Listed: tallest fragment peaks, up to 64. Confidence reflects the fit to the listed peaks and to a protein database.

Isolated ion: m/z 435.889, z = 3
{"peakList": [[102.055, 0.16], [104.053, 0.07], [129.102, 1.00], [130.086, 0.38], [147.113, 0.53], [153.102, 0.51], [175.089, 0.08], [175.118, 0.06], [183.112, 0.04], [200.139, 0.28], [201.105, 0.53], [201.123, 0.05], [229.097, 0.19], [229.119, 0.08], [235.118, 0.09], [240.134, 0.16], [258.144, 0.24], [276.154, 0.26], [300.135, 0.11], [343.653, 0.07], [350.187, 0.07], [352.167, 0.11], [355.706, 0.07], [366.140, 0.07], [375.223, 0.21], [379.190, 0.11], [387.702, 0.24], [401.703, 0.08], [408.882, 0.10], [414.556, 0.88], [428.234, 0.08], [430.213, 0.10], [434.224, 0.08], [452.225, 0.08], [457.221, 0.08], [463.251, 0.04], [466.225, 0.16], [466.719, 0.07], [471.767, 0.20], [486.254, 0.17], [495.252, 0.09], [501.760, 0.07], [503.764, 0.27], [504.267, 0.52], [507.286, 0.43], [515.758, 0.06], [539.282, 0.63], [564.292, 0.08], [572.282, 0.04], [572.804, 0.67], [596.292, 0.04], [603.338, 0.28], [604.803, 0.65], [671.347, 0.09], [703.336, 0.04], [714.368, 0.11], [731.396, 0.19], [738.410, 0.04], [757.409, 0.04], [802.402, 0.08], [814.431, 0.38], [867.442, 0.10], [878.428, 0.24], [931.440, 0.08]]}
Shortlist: {"PMAKM(ox)QVEVEK": "99%"}
PTMs: oxidation on M5
Chemical formula: C55H96N14O18S2
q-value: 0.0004
Observed mass: 1304.645 Da
Ions assigned: {"y1": 147.113, "y2": 276.154, "y3": 375.223, "y4": 504.267, "y5": 603.338, "y6": 731.396, "y7": 878.428, "y8^2": 503.764, "y9^2": 539.282, "y10^2": 604.803, "b2": 229.097, "b3": 300.135, "b4": 428.234, "b6": 703.336, "b6^2": 352.167, "b7": 802.402, "b7^2": 401.703, "b8": 931.440, "b8^2": 466.225, "b9^2": 515.758, "y1-H2O": 129.102, "y1-NH3": 130.086, "y2-H2O": 258.144, "y4-H2O": 486.254, "y6-NH3": 714.368, "y7-CH4SO": 814.431, "y8-CH4SO^2": 471.767, "y8-NH3^2": 495.252, "y9-CH4SO^2": 507.286, "y10-CH4SO^2": 572.804, "y10-NH3^2": 596.292, "b6-NH3^2": 343.653, "b8-CH4SO": 867.442, "b8-H2O^2": 457.221, "a2": 201.105, "precursor-CH4SO^3": 414.556, "precursor-NH3^3": 430.213, "internal AK": 200.139, "internal VE-CO": 201.123, "internal VE": 229.119, "E immonium": 102.055, "M immonium": 104.053, "b8^2 13C": 466.719}

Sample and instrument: Sample details: run type: standard; material: synthetic tryptic peptide pool. Fragmentation: HCD; instrument: Orbitrap Fusion ETD. No biological sample was used; the peptides were synthesised.